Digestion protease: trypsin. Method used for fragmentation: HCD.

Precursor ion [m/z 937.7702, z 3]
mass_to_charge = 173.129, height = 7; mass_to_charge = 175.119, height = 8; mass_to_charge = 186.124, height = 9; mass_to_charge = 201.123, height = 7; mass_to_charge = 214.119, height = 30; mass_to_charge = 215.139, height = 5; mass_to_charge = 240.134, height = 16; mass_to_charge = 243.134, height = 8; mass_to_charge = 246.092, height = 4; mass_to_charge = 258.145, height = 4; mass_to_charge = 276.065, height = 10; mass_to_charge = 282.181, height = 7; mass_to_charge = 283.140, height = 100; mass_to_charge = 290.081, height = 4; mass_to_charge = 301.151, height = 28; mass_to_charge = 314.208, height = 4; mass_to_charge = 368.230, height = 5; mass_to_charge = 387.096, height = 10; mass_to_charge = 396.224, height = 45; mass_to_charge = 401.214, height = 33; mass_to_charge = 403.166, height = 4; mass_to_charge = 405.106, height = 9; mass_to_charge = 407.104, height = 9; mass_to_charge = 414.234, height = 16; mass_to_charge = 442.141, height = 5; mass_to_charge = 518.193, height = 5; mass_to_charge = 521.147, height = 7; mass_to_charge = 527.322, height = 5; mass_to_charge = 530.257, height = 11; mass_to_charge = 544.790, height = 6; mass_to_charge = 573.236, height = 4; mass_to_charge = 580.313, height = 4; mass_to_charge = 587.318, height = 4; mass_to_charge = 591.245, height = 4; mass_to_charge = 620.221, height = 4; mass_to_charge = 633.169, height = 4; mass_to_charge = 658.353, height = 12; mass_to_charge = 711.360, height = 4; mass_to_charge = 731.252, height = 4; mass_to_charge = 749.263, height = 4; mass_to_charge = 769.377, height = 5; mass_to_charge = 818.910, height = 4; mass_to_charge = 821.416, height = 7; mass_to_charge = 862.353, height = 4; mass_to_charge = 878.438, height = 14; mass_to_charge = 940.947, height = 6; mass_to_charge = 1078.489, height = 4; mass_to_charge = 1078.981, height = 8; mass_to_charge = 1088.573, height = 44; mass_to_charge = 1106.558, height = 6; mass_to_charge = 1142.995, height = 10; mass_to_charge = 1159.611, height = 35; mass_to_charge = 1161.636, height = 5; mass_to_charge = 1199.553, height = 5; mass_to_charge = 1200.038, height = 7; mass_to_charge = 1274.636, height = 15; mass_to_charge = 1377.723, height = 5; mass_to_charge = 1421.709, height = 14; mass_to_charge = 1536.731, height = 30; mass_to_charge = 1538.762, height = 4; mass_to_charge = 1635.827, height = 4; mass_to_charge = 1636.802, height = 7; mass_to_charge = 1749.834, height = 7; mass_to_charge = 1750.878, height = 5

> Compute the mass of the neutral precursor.
Computed: 2810.289 Da. Method: (m/z − 1.00728) × 3.

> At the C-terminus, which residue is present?
R (arginine).

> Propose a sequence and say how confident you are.
[+43.0058]-AVSIIEC[+57.0215]DMNVDFDAPLGYKEPER
Match probability: 99%

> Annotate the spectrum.
283.140 → b3-H2O
396.224 → b4-H2O
1088.573 → y9
1159.611 → y10
401.214 → y3
1536.731 → y13
214.119 → b2
301.151 → b3
240.134 → internal KE-H2O
414.234 → b4
1274.636 → y11
878.438 → y7
1421.709 → y12
658.353 → y5
530.257 → y4
276.065 → internal C[+57.0215]D
1142.995 → y19++
387.096 → internal EC[+57.0215]D-H2O
405.106 → internal EC[+57.0215]D
407.104 → internal C[+57.0215]DM
186.124 → a2
175.119 → y1
243.134 → internal IE
1749.834 → y15
201.123 → internal SI
521.147 → internal C[+57.0215]DMN
821.416 → y6
282.181 → internal APL
173.129 → internal SI-CO
544.790 → y9++
940.947 → y16++
518.193 → internal IEC[+57.0215]D
215.139 → internal IE-CO
527.322 → b5
580.313 → y10++
314.208 → internal SII
711.360 → y12++
258.145 → internal KE
403.166 → internal IEC[+57.0215]
290.081 → internal EC[+57.0215]
246.092 → internal MN